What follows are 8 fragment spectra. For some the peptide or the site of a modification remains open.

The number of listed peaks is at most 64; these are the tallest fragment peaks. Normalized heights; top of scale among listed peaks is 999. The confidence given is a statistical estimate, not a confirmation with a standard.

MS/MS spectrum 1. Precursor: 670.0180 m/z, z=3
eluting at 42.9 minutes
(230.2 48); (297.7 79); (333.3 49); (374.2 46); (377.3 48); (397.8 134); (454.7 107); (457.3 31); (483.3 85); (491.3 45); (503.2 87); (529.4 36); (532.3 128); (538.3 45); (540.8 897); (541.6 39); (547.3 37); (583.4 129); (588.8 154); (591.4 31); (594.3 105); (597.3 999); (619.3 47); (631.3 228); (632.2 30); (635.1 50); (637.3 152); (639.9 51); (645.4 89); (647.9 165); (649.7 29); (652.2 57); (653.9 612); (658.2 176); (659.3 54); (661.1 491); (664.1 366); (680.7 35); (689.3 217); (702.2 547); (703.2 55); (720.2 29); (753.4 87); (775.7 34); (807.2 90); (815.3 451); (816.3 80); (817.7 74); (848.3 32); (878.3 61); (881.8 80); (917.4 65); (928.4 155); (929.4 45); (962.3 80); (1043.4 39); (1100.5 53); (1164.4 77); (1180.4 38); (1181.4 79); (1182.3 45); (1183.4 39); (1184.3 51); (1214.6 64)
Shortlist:
  [+229.1629]-QVHAENGDIIAQEQAR (0.99)
Error: -0.7 ppm; Explained intensity: 69%; Cleavages seen: 14 of 15; From protein: Dihydropyrimidinase-related protein 3 (Dpysl3, Q62188)
Peak labels: 297.7 = b3^2, 333.3 = b4^2, 374.2 = y3, 397.8 = b5^2, 454.7 = b6^2, 457.3 = b2, 483.3 = b7^2, 503.2 = y4, 540.8 = b8^2, 594.3 = b3, 597.3 = b9^2, 631.3 = y5, 632.2 = y5+i, 637.3 = a4, 653.9 = b10^2, 664.1 = prec-H2O^3, 689.3 = b11^2, 702.2 = y6, 703.2 = y6+i, 753.4 = b12^2, 815.3 = y7, 816.3 = y7+i, 881.8 = b14^2, 917.4 = b15^2, 928.4 = y8, 929.4 = y8+i, 1043.4 = y9, 1100.5 = y10, 1214.6 = y11

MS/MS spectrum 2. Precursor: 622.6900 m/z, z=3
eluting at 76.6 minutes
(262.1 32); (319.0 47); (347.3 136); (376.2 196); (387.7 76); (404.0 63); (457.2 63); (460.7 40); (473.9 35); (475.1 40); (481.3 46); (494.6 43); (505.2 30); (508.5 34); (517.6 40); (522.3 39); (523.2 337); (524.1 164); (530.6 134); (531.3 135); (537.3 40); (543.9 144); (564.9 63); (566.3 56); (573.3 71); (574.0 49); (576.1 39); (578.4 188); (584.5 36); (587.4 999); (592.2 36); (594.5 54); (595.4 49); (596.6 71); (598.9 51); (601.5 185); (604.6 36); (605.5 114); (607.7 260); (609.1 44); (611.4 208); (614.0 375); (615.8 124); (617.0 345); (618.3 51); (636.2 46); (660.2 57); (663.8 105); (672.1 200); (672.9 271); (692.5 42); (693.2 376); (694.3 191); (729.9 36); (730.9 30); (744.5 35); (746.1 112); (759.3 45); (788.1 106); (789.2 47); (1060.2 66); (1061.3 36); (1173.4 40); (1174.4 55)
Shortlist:
  [+229.1629]-GW[+31.9898]LTINNIGIM[+15.9949]K[+229.1629] (0.85)
  something else (0.15)
Error: -0.3 ppm; Explained intensity: 47%; Cleavages seen: 7 of 11; From protein: Dynamin-1 (Dnm1, P39053)
Peak labels: 347.3 = y4^2, 376.2 = y1, 460.7 = y6^2, 473.9 = b6^2, 517.6 = y7^2, 523.2 = y2, 530.6 = b7^2, 578.4 = b8-H2O^2, 587.4 = b8^2, 615.8 = b9^2 or y9-H2O^2, 617.0 = prec-H2O^3, 636.2 = y3, 663.8 = b10-H2O^2 or b10-NH3^2, 693.2 = y4, 694.3 = y4+i, 746.1 = b11^2

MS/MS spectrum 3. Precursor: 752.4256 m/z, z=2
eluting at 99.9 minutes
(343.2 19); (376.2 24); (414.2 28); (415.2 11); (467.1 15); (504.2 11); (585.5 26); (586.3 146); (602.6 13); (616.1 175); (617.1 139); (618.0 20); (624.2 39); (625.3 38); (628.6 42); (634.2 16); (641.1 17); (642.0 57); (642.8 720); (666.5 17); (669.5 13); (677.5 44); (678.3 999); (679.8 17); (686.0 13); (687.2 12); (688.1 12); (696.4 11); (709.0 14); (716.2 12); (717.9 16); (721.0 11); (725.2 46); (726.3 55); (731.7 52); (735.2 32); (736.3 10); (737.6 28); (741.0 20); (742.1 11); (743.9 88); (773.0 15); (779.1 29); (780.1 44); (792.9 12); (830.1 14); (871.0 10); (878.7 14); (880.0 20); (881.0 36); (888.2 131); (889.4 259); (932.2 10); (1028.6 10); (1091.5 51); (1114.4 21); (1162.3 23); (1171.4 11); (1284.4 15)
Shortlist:
  [+229.1629]-LAPITYPQGLAM (0.70)
  something else (0.30)
Peak labels: 414.2 = b2, 415.2 = b2+i, 616.1 = y6, 624.2 = b4, 725.2 = b5, 779.1 = y7, 888.2 = b6

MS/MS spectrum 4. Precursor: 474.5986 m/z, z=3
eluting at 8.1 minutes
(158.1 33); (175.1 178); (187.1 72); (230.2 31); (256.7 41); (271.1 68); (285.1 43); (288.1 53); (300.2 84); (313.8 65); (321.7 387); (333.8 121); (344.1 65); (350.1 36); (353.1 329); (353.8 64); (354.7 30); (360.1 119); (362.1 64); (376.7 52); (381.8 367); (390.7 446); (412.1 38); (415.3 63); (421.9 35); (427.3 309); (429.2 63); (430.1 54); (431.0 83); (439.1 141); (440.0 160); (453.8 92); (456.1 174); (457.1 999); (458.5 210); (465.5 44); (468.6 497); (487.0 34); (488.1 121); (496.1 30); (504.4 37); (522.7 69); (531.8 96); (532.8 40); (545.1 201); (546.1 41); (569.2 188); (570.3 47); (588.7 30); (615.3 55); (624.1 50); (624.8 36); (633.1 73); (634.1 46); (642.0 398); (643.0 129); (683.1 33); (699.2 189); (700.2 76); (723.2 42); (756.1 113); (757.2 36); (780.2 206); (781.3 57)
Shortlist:
  K[+229.1629]GPGPGGPGGAGGAR (0.75)
  [+229.1629]-KGPGPGGPGGAGGAR (0.20)
From protein: Neurogranin (Nrgn, P60761)
Peak labels, assuming the first: 175.1 = y1, 321.7 = y8^2, 333.8 = b5^2, 350.1 = y9^2, 360.1 = y4, 381.8 = b7-H2O^2, 390.7 = b7^2, 427.3 = y11^2, 431.0 = y5, 439.1 = b8^2, 456.1 = y12^2, 458.5 = b9-H2O^2, 468.6 = prec-H2O^3, 488.1 = y6, 531.8 = b11^2, 545.1 = y7, 546.1 = y7+i, 569.2 = b4, 570.3 = b4+i, 588.7 = b13^2, 642.0 = y8, 643.0 = y8+i, 699.2 = y9, 700.2 = y9+i, 723.2 = b6, 756.1 = y10, 757.2 = y10+i, 780.2 = b7, 781.3 = b7+i

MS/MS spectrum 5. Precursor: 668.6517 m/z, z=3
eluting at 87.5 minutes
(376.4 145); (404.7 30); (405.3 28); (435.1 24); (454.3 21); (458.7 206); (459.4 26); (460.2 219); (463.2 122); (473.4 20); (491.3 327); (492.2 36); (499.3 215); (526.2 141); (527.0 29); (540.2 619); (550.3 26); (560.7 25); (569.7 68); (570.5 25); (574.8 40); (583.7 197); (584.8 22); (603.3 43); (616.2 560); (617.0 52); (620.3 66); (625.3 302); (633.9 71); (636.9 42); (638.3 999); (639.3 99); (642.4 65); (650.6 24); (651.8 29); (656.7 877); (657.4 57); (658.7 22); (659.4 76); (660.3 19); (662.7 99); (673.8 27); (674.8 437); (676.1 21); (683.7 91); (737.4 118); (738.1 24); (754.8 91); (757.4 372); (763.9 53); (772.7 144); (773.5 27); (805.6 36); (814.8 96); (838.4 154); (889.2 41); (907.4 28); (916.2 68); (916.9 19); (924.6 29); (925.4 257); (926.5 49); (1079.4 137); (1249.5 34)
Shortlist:
  [+229.1629]-DDPHAC[+47.9847]YSTVFDK[+229.1629] (0.85)
  something else (0.15)
Error: -0.8 ppm; Explained intensity: 63%; Cleavages seen: 8 of 12; From protein: Albumin (ALB, P02769)
Peak labels: 376.4 = y1, 458.7 = b6^2, 460.2 = b2, 463.2 = y6^2, 491.3 = y2, 492.2 = y2+i, 540.2 = b7^2, 583.7 = b8^2, 625.3 = b9-H2O^2, 638.3 = y3, 639.3 = y3+i, 662.7 = prec-H2O^3, 674.8 = b10-H2O^2, 683.7 = b10^2, 737.4 = y4, 757.4 = b11^2, 772.7 = y11^2, 814.8 = b12^2, 838.4 = y5, 916.2 = b6, 925.4 = y6, 926.5 = y6+i, 1079.4 = b7, 1249.5 = b9-H2O

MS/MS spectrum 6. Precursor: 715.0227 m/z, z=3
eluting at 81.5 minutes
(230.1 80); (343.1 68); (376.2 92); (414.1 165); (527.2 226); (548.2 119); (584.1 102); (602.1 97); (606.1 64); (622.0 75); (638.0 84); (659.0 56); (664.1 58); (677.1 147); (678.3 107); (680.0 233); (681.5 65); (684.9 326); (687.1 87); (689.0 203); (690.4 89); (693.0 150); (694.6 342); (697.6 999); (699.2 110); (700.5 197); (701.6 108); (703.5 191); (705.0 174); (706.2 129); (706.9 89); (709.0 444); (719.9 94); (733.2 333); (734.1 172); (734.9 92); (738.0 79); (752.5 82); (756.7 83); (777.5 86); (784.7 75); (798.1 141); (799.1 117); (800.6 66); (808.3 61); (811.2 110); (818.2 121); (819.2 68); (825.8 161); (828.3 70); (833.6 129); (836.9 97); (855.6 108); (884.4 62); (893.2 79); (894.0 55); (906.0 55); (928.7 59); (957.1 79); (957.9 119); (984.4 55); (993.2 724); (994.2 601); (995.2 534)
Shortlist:
  [+229.1629]-GFGFVC[+57.0215]FSSPEEATK[+229.1629], carrying a sodium ion in place of a proton (+21.982 Da) at an undetermined site (0.90)
Peak labels: 376.2 = y1, 548.2 = y3, 709.0 = prec-H2O^3, 828.3 = y5, 855.6 = y13^2, 884.4 = b14^2

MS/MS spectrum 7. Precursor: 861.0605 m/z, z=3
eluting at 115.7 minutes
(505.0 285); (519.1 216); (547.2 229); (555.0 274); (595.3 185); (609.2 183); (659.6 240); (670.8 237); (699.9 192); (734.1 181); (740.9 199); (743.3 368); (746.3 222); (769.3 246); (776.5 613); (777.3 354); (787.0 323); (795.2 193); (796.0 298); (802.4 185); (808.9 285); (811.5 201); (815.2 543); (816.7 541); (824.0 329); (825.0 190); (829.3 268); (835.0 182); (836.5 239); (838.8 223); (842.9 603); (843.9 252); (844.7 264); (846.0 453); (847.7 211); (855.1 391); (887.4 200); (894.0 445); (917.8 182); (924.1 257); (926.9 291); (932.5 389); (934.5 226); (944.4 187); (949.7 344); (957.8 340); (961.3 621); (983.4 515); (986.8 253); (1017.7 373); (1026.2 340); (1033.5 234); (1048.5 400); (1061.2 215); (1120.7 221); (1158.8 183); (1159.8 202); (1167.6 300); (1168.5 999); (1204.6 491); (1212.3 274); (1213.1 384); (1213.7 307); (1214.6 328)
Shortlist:
  [+229.1629]-AFVHWYVGEGMEEGEFSEAR + a sodium ion in place of a proton (+21.982 Da) (site open) (0.40)
  something else (0.60)
Peak labels: 547.2 = b3, 595.3 = b8^2, 609.2 = y5, 670.8 = b9^2, 795.2 = y7, 829.3 = b12^2, 855.1 = prec-H2O^3, 894.0 = b13^2, 949.7 = y16^2, 1017.7 = y17^2, 1033.5 = b6, 1168.5 = b18^2

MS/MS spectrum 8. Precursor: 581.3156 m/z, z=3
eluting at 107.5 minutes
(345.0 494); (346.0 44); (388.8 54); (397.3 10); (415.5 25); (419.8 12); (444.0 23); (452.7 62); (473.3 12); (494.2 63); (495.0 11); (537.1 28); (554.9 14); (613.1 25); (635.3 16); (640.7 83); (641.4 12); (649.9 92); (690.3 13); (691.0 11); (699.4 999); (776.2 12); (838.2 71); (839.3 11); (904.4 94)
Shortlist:
  [+229.1629]-VGINYQPPTVVPGGD (0.90)
Error: +0.0 ppm; Explained intensity: 85%; Cleavages seen: 4 of 14
Peak labels: 345.0 = y4, 444.0 = y5, 452.7 = b6^2, 613.1 = b4, 640.7 = b10-H2O^2, 649.9 = b10^2, 699.4 = b11^2, 838.2 = y9, 839.3 = y9+i, 904.4 = b6

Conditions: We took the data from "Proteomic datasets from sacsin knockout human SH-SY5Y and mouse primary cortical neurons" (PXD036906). The specimen is from Mus musculus. enzyme=trypsin. Fragmentation mode: CID. The fragment scans are low resolution (about ±0.5 m/z).